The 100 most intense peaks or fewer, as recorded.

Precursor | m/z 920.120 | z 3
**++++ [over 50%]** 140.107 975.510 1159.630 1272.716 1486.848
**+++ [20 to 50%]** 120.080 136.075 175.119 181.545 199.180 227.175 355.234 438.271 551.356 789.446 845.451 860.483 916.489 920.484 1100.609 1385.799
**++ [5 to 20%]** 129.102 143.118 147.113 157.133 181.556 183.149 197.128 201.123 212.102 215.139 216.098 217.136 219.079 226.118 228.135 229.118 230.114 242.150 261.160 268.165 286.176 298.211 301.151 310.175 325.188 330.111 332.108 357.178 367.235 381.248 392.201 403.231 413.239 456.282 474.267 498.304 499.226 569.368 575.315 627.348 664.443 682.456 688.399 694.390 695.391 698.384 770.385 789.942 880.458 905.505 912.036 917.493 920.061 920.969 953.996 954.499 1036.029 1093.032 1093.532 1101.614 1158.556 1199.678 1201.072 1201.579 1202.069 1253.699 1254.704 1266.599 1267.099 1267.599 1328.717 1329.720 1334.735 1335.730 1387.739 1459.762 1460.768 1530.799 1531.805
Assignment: LLMSEDYFTQAMEVK(+56.03)AFAETHIK
Posterior probability: 90%
Modified residues: propionylation on K15
Elemental formula: C125H192N28O38S2
Monoisotopic mass: 2757.3394 Da
Explained intensity: 35%
Cleavages seen: 16 of 22
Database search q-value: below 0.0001
Source protein: Leucine-rich PPR motif-containing protein, mitochondrial (LRPPRC, P42704)
Species: Homo sapiens
Stretches of unproven order: S4-E5, D6-Y7, T9-Q10, T20-I22
Peak labels:
199.180  a2
227.175  b2
355.234  int. VK(+56.03)A
1100.609  y9
916.489  y8
120.080  immonium F
845.451  y7
136.075  immonium Y
1101.614  y9 M+1
1328.717  y11
1530.799  y13
1459.762  y12
1199.678  y10
698.384  y6
1201.579  y20++ M+1
917.493  y8 M+1
129.102  y1-H2O
954.499  y16++ M+1
1460.768  y12 M+1
1267.599  y21++ M+2
332.108  int. SED
1267.099  y21++ M+1
147.113  y1
498.304  y4
1201.072  y20++
1093.532  y18++ M+1
1531.805  y13 M+1
627.348  y5
880.458  y15++
1329.720  y11 M+1
1266.599  y21++
413.239  int. EVK(+56.03)
1093.032  y18++
953.996  y16++
301.151  int. TQA

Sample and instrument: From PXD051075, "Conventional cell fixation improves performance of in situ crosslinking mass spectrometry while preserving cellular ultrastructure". Species in the dataset: Escherichia coli and Homo sapiens. Proteins were subjected to digestion with trypsin. For these measurements the instrument was Orbitrap Eclipse and fragmentation was done by HCD.